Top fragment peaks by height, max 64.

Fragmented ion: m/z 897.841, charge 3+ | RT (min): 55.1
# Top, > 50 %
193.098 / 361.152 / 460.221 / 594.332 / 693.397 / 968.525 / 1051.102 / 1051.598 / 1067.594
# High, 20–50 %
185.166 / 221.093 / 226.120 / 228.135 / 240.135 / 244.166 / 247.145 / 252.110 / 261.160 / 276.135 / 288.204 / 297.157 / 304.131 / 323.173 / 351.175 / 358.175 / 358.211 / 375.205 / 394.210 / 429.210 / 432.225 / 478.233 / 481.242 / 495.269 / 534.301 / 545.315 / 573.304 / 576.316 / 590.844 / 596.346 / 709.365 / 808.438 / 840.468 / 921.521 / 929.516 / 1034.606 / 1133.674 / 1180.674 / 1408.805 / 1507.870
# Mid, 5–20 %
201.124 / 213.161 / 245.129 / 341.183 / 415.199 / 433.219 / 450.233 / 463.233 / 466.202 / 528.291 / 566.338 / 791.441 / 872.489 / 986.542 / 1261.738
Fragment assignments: 193.10 a2, 221.09 b2, 244.17 y2, 297.16 PQA internal, 323.17 PPQ internal, 341.18 y3-17, 358.21 y3, 361.15 b4-18, 375.21 VFQ internal, 394.21 PPQA internal, 460.22 b5-18, 478.23 b5, 481.24 PPQAS internal, 495.27 y4, 573.30 b6-18, 594.33 y5, 596.35 PQASLV internal, 709.37 y6, 808.44 y7, 921.52 y8, 1034.61 y9, 1051.10 y19^2+, 1051.60 y19^2+ isotope, 1133.67 y10, 1261.74 y11, 1408.81 y12, 1507.87 y13
Suggested sequence: GYGTVIPPQASLVFQVLLVDVHNPK
Probability: 99%
Other contenders: nothing close
Calculated monoisotopic mass: 2690.4796 Da
Matched intensity: 53%
Cleavages seen: 15 of 24
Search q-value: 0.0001
Protein's organism: Cavia porcellus
Precursor neutral mass: 2690.501 Da

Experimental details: Organisms in this study: Rattus norvegicus and Cavia porcellus. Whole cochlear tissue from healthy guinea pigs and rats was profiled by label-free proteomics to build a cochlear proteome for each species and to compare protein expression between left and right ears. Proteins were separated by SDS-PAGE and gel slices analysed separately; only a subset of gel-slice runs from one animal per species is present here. Sample conditions: run type: fraction series; material: cochlea (whole tissue); health: healthy; extract: SDS-PAGE in-gel trypsin digest; fraction: gel slice 4. Proteolytic enzyme: trypsin. MS2 spectra: HCD, acquired on Q Exactive.